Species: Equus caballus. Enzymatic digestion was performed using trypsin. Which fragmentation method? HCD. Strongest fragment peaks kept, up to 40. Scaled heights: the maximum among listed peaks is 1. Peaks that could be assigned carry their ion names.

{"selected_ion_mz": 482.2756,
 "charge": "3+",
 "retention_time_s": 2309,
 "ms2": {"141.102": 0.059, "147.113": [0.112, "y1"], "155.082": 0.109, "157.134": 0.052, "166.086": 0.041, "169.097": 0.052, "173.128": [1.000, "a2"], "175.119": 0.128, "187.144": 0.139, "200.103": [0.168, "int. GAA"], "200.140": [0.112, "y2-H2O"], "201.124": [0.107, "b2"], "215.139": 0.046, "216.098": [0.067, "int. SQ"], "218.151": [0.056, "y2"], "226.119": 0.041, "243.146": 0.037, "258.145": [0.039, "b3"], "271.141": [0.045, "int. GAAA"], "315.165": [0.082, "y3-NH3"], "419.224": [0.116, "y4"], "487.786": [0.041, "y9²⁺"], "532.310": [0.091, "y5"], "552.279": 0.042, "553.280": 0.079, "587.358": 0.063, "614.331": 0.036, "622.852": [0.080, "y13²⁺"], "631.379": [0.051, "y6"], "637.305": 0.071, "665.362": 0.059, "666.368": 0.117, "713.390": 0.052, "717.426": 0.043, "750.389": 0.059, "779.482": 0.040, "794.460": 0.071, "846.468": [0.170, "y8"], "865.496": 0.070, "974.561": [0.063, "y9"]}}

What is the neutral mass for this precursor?
Applying (m/z − 1.00728) × 3 yields 1443.805 Da.

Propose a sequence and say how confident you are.
SIGAAAKSQVISNAK 99%

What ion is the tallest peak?
m/z 173.128 is due to a2, that is, the first 2 residues (SI), charge 1+, minus CO.

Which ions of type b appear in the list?
b2 and b3.